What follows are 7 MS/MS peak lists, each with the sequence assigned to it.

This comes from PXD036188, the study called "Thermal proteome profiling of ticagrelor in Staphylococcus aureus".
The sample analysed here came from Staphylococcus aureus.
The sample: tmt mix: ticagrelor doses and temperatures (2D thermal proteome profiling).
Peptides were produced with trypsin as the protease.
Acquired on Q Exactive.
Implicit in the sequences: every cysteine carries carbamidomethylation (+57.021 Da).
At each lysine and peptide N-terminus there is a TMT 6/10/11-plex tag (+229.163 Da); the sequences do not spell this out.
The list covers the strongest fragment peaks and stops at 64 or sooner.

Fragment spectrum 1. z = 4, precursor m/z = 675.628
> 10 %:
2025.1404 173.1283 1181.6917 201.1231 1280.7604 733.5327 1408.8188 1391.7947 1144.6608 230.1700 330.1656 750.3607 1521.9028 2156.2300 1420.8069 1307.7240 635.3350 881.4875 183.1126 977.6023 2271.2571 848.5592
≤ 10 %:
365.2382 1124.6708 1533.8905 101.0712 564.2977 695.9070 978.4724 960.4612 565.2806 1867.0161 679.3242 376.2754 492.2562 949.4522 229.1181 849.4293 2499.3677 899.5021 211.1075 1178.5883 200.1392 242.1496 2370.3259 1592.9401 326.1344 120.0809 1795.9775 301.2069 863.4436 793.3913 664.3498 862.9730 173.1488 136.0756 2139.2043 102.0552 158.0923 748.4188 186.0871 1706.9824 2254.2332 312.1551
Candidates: {"TVEVDGYNAIQVGFEDKK": "99%"}
Share of listed intensity explained: 38%
From protein: Large ribosomal subunit protein uL3 (rplC, P60448)
Residues: 40-57
Species: Staphylococcus aureus
Order not shown by the fragments: T1-Y7
Assigned peaks: y6 = 1181.6917, y7 = 1280.7604, y2 = 733.5327, y8 = 1408.8188, y8-17 = 1391.7947, whole tag = 230.1700, y9 = 1521.9028, y4 = 977.6023, y3 = 848.5592, y5 = 1124.6708, imm Q = 101.0712, y8-18(2+) = 695.9070, y1 = 376.2754, b9 = 1178.5883, y10 = 1592.9401, imm F = 120.0809, imm Y = 136.0756, imm E = 102.0552, y11 = 1706.9824

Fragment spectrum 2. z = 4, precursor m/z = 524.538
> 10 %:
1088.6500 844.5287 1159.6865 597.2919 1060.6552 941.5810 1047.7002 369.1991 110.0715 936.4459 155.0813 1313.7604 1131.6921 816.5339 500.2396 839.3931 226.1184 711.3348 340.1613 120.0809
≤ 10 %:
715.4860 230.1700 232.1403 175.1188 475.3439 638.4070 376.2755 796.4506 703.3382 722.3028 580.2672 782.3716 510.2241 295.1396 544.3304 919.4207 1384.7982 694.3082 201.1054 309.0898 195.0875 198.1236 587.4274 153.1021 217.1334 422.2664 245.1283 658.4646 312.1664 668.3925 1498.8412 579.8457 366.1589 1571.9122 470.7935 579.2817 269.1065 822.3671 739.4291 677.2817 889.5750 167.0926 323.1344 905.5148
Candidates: {"KAGEPFAPGANPMHGR": "99%"}
Share of listed intensity explained: 84%
From protein: Formate acetyltransferase (pflB, Q99WZ7)
Residues: 619-634
Species: Staphylococcus aureus
Order not shown by the fragments: none
Assigned peaks: b6 = 1088.6500, b4 = 844.5287, b7 = 1159.6865, y5 = 597.2919, a6 = 1060.6552, b5 = 941.5810, y3 = 369.1991, imm H = 110.0715, y9 = 936.4459, internal PG = 155.0813, b9 = 1313.7604, a7 = 1131.6921, a4 = 816.5339, y4 = 500.2396, y8 = 839.3931, internal APG = 226.1184, y6 = 711.3348, internal PGAN = 340.1613, imm F = 120.0809, b3 = 715.4860, whole tag = 230.1700, y2 = 232.1403, y1 = 175.1188, y5-17 = 580.2672, y7 = 782.3716, y9-17 = 919.4207, b10 = 1384.7982, y6-17 = 694.3082, internal HG = 195.0875, b1 = 587.4274, internal PF-28 = 217.1334, internal PF = 245.1283, b2 = 658.4646, b11 = 1498.8412, internal PMH = 366.1589, internal MH = 269.1065, y8-17 = 822.3671, internal HG-28 = 167.0926

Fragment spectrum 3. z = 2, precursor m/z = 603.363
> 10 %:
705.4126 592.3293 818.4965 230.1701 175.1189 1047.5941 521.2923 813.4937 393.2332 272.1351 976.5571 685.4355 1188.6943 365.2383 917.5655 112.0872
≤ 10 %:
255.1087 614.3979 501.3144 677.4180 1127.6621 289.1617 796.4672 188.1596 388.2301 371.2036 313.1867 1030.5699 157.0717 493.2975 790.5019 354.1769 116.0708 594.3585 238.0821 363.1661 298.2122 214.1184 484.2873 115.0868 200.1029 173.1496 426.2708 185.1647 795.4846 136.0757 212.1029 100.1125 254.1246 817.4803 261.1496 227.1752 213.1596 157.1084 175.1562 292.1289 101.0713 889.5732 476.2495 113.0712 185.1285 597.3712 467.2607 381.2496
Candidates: {"YQALLVNR": "99%"}
Share of listed intensity explained: 79%
Order not shown by the fragments: none
Assigned peaks: b4 = 705.4126, b3 = 592.3293, b5 = 818.4965, whole tag = 230.1701, y1 = 175.1189, b2 = 521.2923, y7 = 813.4937, b1 = 393.2332, y2-17 = 272.1351, y6 = 685.4355, a1 = 365.2383, b6 = 917.5655, imm R-17 = 112.0872, y5 = 614.3979, y4 = 501.3144, a4 = 677.4180, y2 = 289.1617, y7-17 = 796.4672, y3 = 388.2301, y3-17 = 371.2036, internal QAL = 313.1867, a2 = 493.2975, a5 = 790.5019, p-18(2+) = 594.3585, internal ALL = 298.2122, internal VN = 214.1184, y4-17 = 484.2873, internal QA = 200.1029, internal QALL = 426.2708, internal LV-28 = 185.1647, imm Y = 136.0757, internal LL = 227.1752, internal LV = 213.1596, y1-18 = 157.1084, imm Q = 101.0713, a6 = 889.5732, internal AL = 185.1285, y5-17 = 597.3712

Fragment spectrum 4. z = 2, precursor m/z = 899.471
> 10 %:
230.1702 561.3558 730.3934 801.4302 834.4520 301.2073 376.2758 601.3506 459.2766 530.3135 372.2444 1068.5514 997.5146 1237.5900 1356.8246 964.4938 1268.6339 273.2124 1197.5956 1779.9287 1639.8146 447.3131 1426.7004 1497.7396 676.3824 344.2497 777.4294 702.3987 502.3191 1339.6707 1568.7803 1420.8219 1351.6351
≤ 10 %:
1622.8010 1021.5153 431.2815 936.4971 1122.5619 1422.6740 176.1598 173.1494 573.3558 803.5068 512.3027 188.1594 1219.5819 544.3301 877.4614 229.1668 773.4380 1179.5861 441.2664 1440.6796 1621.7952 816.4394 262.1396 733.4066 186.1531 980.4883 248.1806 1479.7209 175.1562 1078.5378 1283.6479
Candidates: {"AASAAEAYGTDNAK": "99%"}
Share of listed intensity explained: 87%
Order not shown by the fragments: none
Assigned peaks: whole tag = 230.1702, y3 = 561.3558, b6 = 730.3934, b7 = 801.4302, y6 = 834.4520, b1 = 301.2073, y1 = 376.2758, b5 = 601.3506, b3 = 459.2766, b4 = 530.3135, b2 = 372.2444, y8 = 1068.5514, y7 = 997.5146, b11 = 1237.5900, b8 = 964.4938, y10 = 1268.6339, a1 = 273.2124, y9 = 1197.5956, y2 = 447.3131, y12 = 1426.7004, y13 = 1497.7396, y4 = 676.3824, a2 = 344.2497, y5 = 777.4294, a6 = 702.3987, a4 = 502.3191, y11 = 1339.6707, b12 = 1351.6351, b9 = 1021.5153, a3 = 431.2815, a8 = 936.4971, b10 = 1122.5619, b13 = 1422.6740, a5 = 573.3558, b4-18 = 512.3027, b11-18 = 1219.5819, y3-17 = 544.3301, a7 = 773.4380, y9-18 = 1179.5861, b3-18 = 441.2664, y6-18 = 816.4394, y7-17 = 980.4883, y13-18 = 1479.7209

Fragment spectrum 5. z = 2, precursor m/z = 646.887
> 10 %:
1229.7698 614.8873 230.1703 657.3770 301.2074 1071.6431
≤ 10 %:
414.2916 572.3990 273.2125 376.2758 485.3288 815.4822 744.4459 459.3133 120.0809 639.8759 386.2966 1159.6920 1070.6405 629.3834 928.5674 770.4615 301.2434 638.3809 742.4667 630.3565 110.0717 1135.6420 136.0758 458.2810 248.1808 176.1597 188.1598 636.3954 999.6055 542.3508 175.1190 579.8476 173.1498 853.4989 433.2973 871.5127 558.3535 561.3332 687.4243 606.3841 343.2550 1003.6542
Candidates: {"ALAGDLM[Oxidation]K": "99%"}
Share of listed intensity explained: 48%
From protein: Fumarate hydratase class II (fumC, P64172)
Residues: 281-288
Species: Staphylococcus aureus
Order not shown by the fragments: none
Assigned peaks: p-64(2+) = 614.8873, whole tag = 230.1703, b5 = 657.3770, b1 = 301.2074, b2 = 414.2916, y3-64 = 572.3990, a1 = 273.2125, y1 = 376.2758, b3 = 485.3288, y6-64 = 815.4822, y5-64 = 744.4459, y2-64 = 459.3133, a2 = 386.2966, a5 = 629.3834, y7-64 = 928.5674, b6 = 770.4615, a6 = 742.4667, y3 = 636.3954, b4 = 542.3508, b7-64 = 853.4989, y4-64 = 687.4243

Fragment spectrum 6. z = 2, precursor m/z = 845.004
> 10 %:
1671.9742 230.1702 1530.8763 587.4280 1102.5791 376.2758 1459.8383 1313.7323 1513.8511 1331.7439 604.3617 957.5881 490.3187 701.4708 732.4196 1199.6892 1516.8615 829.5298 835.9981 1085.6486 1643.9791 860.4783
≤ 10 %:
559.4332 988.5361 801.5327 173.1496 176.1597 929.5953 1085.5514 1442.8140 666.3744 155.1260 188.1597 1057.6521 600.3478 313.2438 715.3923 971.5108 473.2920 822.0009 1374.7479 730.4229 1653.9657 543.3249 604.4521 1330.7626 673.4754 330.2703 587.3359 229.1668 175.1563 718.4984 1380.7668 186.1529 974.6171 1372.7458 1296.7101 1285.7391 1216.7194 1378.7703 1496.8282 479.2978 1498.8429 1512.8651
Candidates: {"KNQQQNNK": "99%"}
Share of listed intensity explained: 55%
From protein: Translation initiation factor IF-2 (infB, P65133)
Residues: 84-91
Species: Staphylococcus aureus
Order not shown by the fragments: none
Assigned peaks: whole tag = 230.1702, b1 = 587.4280, y7 = 1102.5791, y1 = 376.2758, b7 = 1313.7323, y3 = 604.3617, b4 = 957.5881, y2 = 490.3187, b2 = 701.4708, y4 = 732.4196, b6 = 1199.6892, b3 = 829.5298, p-18(2+) = 835.9981, b5 = 1085.6486, y5 = 860.4783, a1 = 559.4332, y6 = 988.5361, a3 = 801.5327, a4 = 929.5953, y7-17 = 1085.5514, a5 = 1057.6521, b6(2+) = 600.3478, y4-17 = 715.3923, y6-17 = 971.5108, y2-17 = 473.2920, b5(2+) = 543.3249, a2 = 673.4754, y3-17 = 587.3359, b7-17 = 1296.7101, a7 = 1285.7391, b4(2+) = 479.2978

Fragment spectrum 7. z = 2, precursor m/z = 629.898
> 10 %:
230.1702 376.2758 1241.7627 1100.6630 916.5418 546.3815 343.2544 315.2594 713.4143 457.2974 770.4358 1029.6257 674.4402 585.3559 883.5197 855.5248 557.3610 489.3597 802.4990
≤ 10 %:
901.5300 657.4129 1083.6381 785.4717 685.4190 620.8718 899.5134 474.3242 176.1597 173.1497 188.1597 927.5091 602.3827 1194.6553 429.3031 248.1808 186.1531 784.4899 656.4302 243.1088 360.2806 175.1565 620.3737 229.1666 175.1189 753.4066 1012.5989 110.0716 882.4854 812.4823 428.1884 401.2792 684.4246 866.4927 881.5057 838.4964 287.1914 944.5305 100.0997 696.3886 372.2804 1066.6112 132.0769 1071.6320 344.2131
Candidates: {"LNQQGIK": "99%"}
Share of listed intensity explained: 70%
Order not shown by the fragments: none
Assigned peaks: whole tag = 230.1702, y1 = 376.2758, y6 = 916.5418, y3 = 546.3815, b1 = 343.2544, a1 = 315.2594, b4 = 713.4143, b2 = 457.2974, b5 = 770.4358, y4 = 674.4402, b3 = 585.3559, b6 = 883.5197, a6 = 855.5248, a3 = 557.3610, y2 = 489.3597, y5 = 802.4990, y4-17 = 657.4129, y5-17 = 785.4717, a4 = 685.4190, y6-17 = 899.5134, a2 = 429.3031, y4-18 = 656.4302, internal NQ = 243.1088, b5-17 = 753.4066, internal NQQG = 428.1884, b6-17 = 866.4927, b4-17 = 696.3886